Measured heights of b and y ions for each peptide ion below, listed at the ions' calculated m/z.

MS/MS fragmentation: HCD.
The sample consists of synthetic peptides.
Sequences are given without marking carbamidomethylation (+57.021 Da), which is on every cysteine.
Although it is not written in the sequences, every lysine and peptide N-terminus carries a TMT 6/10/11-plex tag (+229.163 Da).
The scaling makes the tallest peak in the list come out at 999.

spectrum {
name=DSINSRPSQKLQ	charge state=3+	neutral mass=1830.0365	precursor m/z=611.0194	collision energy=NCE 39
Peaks
147.076 200 <y1>
260.160 70 <y2>
345.197 999 <b1>
432.229 370 <b2>
451.748 230 <b6++>
465.285 90 <y6++>
543.335 30 <y7++>
545.313 340 <b3>
586.851 40 <y8++>
607.820 40 <b9++>
617.418 140 <y3>
643.873 60 <y9++>
659.356 270 <b4>
700.415 60 <y10++>
743.931 480 <y11++>
745.477 40 <y4>
746.388 100 <b5>
832.509 80 <y5>
902.489 20 <b6>
929.562 340 <y6>
1214.633 20 <b9>
}

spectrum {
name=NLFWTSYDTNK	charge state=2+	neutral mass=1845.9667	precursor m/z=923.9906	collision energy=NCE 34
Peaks
344.213 999 <b1>
376.276 370 <y1>
457.297 939 <b2>
490.319 210 <y2>
591.366 799 <y3>
604.366 899 <b3>
706.393 210 <y4>
790.445 290 <b4>
869.457 140 <y5>
891.493 170 <b5>
956.489 260 <y6>
978.525 80 <b6>
1057.536 310 <y7>
1141.588 30 <b7>
1243.616 230 <y8>
1256.615 160 <b8>
1357.663 20 <b9>
1390.684 110 <y9>
1471.706 20 <b10>
1503.768 30 <y10>
}

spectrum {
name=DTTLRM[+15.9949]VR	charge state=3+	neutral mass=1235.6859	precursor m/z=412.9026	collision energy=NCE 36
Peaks
175.119 999 <y1>
274.187 272 <y2>
345.197 714 <b1>
408.742 493 <b5++>
421.223 52 <y3>
446.245 545 <b2>
446.755 65 <y7++>
482.260 169 <b6++>
531.794 26 <b7++>
547.292 869 <b3>
660.377 221 <b4>
816.478 26 <b5>
}

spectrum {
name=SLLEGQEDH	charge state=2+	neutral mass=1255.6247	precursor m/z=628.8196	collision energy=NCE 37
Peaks
156.077 999 <y1>
271.104 380 <y2>
317.202 160 <b1>
400.146 70 <y3>
430.286 270 <b2>
543.370 290 <b3>
585.226 80 <y5>
672.413 310 <b4>
714.269 30 <y6>
729.434 150 <b5>
857.493 150 <b6>
940.437 10 <y8>
986.536 120 <b7>
1101.562 250 <b8>
}

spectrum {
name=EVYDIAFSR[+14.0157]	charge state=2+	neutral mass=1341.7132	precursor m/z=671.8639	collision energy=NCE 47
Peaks
189.135 869 <y1>
276.167 120 <y2>
359.213 999 <b1>
423.235 50 <y3>
458.281 420 <b2>
494.272 70 <y4>
607.356 280 <y5>
621.345 130 <b3>
722.383 30 <y6>
736.371 969 <b4>
849.456 110 <b5>
885.446 20 <y7>
920.493 50 <b6>
984.515 20 <y8>
}

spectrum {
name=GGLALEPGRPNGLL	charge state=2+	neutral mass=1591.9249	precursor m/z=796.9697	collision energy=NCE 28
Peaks
287.192 60 <b1>
344.213 90 <b2>
457.297 200 <b3>
513.303 180 <y5>
528.334 150 <b4>
540.822 340 <b9++>
641.418 190 <b5>
646.370 80 <b11++>
731.422 290 <b13++>
770.461 999 <b6>
823.478 899 <y8>
952.521 130 <y9>
1065.605 110 <y10>
1136.642 150 <y11>
}

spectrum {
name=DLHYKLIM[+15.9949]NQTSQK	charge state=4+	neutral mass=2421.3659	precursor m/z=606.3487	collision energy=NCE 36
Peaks
252.671 30 <y2++>
296.187 30 <y3++>
298.174 250 <b3++>
345.197 250 <b1>
372.559 709 <b5+++>
376.276 619 <y1>
379.705 90 <b4++>
410.253 669 <b6+++>
447.948 210 <b7+++>
458.281 200 <b2>
496.960 230 <b8+++>
504.334 440 <y2>
534.974 180 <b9+++>
558.334 529 <b5++>
577.660 100 <b10+++>
591.366 999 <y3>
595.340 260 <b3>
611.343 10 <b11+++>
614.876 579 <b6++>
640.354 10 <b12+++>
671.418 519 <b7++>
692.414 639 <y4>
744.936 120 <b8++>
758.403 50 <b4>
801.958 150 <b9++>
820.473 60 <y5>
865.987 30 <b10++>
916.511 20 <b11++>
934.516 60 <y6>
1081.551 20 <y7>
}

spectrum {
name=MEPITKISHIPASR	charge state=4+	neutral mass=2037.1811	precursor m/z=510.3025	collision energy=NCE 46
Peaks
175.119 280 <y1>
215.624 80 <y4++>
262.151 70 <y2>
333.188 110 <y3>
361.211 250 <b1>
430.241 999 <y4>
490.253 849 <b2>
543.325 110 <y5>
579.852 480 <b6++>
587.306 230 <b3>
636.393 130 <b7++>
669.906 10 <y10++>
679.910 100 <b8++>
700.390 110 <b4>
767.416 40 <y7>
801.438 40 <b5>
880.500 10 <y8>
}

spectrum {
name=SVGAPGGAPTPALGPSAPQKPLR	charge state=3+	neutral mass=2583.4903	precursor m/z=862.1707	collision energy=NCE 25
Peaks
544.329 999 <b4>
611.877 500 <y9++>
640.388 500 <y10++>
780.975 999 <y13++>
826.462 999 <b8>
880.025 500 <y15++>
1021.091 999 <y19++>
1024.562 500 <b10>
1279.768 500 <y10>
}

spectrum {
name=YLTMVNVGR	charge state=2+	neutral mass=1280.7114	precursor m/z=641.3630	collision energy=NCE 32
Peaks
175.119 999 <y1>
331.209 60 <y3>
393.234 559 <b1>
445.252 60 <y4>
506.318 250 <b2>
544.320 130 <y5>
607.365 220 <b3>
675.361 140 <y6>
738.406 410 <b4>
776.408 340 <y7>
837.474 300 <b5>
889.492 450 <y8>
951.517 380 <b6>
1050.586 160 <b7>
1107.607 160 <b8>
}

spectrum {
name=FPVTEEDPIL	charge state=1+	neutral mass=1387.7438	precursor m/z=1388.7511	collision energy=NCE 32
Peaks
342.239 80 <y3>
377.239 699 <b1>
457.266 20 <y4>
474.291 70 <b2>
573.360 270 <b3>
674.407 170 <b4>
803.450 180 <b5>
932.493 220 <b6>
1012.520 60 <y9>
1047.520 999 <b7>
1144.572 70 <b8>
1257.656 70 <b9>
}

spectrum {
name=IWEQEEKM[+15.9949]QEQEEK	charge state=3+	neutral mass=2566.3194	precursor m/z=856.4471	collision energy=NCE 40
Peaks
343.254 999 <b1>
376.276 629 <y1>
505.318 360 <y2>
529.334 300 <b2>
634.361 290 <y3>
658.376 569 <b3>
701.393 200 <b7++>
762.419 280 <y4>
786.435 250 <b4>
891.462 300 <y5>
915.477 420 <b5>
1019.521 220 <y6>
1044.520 270 <b6>
}